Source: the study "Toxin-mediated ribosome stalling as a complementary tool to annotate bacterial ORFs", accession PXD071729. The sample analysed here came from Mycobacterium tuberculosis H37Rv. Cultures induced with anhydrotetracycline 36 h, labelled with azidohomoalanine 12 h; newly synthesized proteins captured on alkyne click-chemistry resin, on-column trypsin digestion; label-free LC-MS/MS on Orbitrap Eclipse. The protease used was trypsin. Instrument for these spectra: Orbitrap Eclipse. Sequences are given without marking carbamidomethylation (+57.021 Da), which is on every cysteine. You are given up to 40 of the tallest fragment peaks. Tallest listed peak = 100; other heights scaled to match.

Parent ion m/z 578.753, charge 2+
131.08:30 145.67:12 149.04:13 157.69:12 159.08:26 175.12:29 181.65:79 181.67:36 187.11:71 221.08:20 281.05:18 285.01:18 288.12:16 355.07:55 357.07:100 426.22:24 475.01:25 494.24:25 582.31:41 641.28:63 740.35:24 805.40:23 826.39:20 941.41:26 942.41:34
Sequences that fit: {"SAEEVM(+15.99)AM(+15.99)TR": "near certain"}
Mods: oxidation on M6 and oxidation on M8
Formula: C44H77N13O19S2
Theoretical neutral mass: 1155.4900 Da
Backbone bonds with an ion: 6 of 9
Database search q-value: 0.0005
Protein: Glutamyl-tRNA(Gln) amidotransferase subunit A (gatA, P9WQA1)
Stretches of unproven order: S1-A2, A7-T9
Fragment ions: 175.12 -> y1; 494.24 -> y4; 641.28 -> y5; 740.35 -> y6; 159.08 -> b2; 288.12 -> b3; 131.08 -> a2